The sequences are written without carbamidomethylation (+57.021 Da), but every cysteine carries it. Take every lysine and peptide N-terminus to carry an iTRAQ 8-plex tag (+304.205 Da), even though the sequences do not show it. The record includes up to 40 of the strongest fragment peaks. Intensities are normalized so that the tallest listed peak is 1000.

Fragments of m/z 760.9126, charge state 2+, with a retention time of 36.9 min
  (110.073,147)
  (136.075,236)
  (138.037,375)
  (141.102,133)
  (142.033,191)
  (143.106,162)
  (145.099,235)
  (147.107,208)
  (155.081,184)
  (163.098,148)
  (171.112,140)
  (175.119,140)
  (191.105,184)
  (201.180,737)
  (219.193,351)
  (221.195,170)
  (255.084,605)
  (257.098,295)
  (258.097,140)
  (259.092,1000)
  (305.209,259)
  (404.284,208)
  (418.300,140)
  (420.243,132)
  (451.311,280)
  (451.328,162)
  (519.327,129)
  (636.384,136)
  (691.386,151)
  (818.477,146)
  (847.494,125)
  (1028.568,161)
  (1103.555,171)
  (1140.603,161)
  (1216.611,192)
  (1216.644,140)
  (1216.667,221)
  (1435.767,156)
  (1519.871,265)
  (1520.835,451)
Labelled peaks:
- 175.119: y1 +R
- 1103.555: y9
- 418.300: b1 +L
- 1520.835: p
- 136.075: imm Y
Peptide matches:
  LSMYGITYLR: low, 60%
Observed mass: 1519.811 Da

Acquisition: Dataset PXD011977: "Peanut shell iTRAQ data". Organism of origin: Arachis hypogaea. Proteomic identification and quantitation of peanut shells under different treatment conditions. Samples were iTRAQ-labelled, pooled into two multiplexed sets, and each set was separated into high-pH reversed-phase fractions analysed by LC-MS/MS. Experimental condition: run type: fraction series; material: shell; extract: high-pH reversed-phase peptide fraction; itraq channels: mixed treatment conditions. Peptides were produced with trypsin as the protease. Tandem mass spectra were obtained on TripleTOF 5600.